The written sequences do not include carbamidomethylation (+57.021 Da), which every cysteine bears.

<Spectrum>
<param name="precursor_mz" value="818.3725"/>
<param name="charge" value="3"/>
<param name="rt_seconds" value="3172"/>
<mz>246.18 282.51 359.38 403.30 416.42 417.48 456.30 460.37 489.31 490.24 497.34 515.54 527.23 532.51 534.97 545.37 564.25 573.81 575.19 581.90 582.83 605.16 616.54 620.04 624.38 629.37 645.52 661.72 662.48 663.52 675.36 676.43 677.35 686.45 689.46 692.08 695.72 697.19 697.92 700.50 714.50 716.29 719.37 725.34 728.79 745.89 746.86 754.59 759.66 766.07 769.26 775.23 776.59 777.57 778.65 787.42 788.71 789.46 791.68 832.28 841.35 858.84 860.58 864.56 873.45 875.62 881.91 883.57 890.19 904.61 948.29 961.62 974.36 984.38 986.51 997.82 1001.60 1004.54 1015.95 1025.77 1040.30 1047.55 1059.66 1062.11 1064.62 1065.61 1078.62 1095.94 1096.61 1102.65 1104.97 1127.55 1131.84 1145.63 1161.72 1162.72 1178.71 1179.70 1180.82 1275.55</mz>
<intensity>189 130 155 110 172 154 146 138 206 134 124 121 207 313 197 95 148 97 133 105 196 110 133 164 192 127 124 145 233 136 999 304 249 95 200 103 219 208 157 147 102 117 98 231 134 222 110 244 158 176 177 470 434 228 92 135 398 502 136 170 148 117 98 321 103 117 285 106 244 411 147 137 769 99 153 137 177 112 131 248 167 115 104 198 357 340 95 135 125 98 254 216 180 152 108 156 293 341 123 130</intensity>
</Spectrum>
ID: RGM(ox)GAWP(ox)SWTLNCQNSDTLAR
Assignment confidence: speculative, 30%
Lower-ranked matches: RGM(ox)GAWPSW(ox)TLNCQNSDTLAR (speculative, 25%); RGM(ox)GAW(ox)PSWTLNCQNSDTLAR (speculative, 10%); RGMGAW(ox)P(ox)SWTLNCQNSDTLAR (speculative, 5%)
Measured neutral mass: 2452.096 Da
Peak labels for the leading candidate: y3 = 359.38, y4 = 460.37, b5 = 489.31, b10²⁺ = 581.90, y6 = 662.48, b6 = 675.36, b6 13C = 676.43, b12²⁺ = 695.72, y12²⁺ = 697.19, b13²⁺ = 775.23, y7 = 776.59, y7 13C = 777.57, b8 = 875.62, y15²⁺ = 890.19, y8 = 904.61, b17²⁺ = 997.82, y9 = 1064.62, b10 = 1162.72, y10 = 1178.71

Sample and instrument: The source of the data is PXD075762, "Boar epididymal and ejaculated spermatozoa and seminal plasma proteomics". The material is from Sus scrofa domesticus. Experimental condition: strain: Pietrain; material: ejaculated spermatozoa; health: mature fertile; fraction: gel band 18; extract: SDS extraction, SDS-PAGE in-gel tryptic digest. Protein cleavage by trypsin. Instrument and fragmentation method: LTQ Orbitrap Velos, CID. Expect fragment mass errors of up to 0.5 m/z.